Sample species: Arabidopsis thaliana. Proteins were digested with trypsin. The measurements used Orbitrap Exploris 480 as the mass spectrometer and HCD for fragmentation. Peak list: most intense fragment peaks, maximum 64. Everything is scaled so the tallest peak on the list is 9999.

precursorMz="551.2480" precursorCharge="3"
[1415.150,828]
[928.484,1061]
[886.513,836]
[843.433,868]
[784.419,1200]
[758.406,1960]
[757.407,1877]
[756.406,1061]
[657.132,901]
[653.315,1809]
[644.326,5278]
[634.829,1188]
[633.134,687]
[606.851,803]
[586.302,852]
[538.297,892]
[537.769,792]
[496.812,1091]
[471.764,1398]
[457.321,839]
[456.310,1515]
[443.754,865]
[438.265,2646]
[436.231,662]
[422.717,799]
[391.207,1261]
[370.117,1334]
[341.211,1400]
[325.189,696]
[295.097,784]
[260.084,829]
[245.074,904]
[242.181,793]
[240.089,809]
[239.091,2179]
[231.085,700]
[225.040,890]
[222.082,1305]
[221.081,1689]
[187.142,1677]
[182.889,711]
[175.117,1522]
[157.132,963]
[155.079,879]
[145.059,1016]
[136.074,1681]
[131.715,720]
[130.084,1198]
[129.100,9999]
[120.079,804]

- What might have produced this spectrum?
  SGDEM(ox)TSFKDYVTR (high)

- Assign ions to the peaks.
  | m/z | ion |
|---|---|
| 653.315 | y5 |
| 136.074 | immonium Y |
| 175.117 | y1 |
| 391.207 | y6++ |
| 928.484 | y7 |
| 145.059 | b2 |
| 538.297 | y4 |
| 260.084 | b3 |
| 120.079 | immonium F |

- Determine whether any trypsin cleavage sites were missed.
  1 altogether: after K9.